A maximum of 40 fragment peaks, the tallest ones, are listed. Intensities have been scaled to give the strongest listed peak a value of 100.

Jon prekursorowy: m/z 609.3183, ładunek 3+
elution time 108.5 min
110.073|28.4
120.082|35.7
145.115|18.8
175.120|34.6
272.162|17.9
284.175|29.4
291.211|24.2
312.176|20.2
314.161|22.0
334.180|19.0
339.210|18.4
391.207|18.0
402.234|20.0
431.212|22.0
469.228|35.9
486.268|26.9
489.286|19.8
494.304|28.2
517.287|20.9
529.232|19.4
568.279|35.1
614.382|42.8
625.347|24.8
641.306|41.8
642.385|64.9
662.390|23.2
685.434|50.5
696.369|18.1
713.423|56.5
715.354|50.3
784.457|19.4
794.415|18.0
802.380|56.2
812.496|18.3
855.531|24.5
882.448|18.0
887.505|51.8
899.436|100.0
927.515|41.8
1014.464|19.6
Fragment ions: 120.082 is immonium F | 175.120 is y1 | 469.228 is y3 | 568.279 is y4 | 625.347 is b4-NH3 | 642.385 is b4 | 713.423 is b5 | 715.354 is y5 | 802.380 is y6 | 812.496 is b6 | 899.436 is y7 | 927.515 is b7 | 1014.464 is y8
Best hit: [iTRAQ4plex]-RPIMAVDPSFVMYR (0.99)
Modified residues: an iTRAQ 4-plex tag on the N-terminus
Chemical formula: C80[13C]3H132N21[15N]O20S2
Theoretical neutral mass: 1824.9501 Da
Matched intensity: 46%
Bond coverage: 9 of 13
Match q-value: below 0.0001
From protein: Histidinol-phosphate aminotransferase (hisC-1, B7JA15)
Location: 110-123
Taxon: Acidithiobacillus ferrooxidans
Residues whose order the peaks leave open: R1-M4, M12-Y13

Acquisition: Organism(s): Acidithiobacillus ferrooxidans ATCC 53993. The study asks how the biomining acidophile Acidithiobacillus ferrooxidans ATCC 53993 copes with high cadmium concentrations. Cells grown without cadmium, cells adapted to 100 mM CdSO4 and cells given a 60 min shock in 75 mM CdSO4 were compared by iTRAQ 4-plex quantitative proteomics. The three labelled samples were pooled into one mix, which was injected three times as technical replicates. Experimental condition: strain: ATCC 53993; material: cells; itraq mix: control (114), adapted to 100 mM CdSO4 (115), 60 min shock in 75 mM CdSO4 (116). The digestion used trypsin. MS instrument: TripleTOF 5600.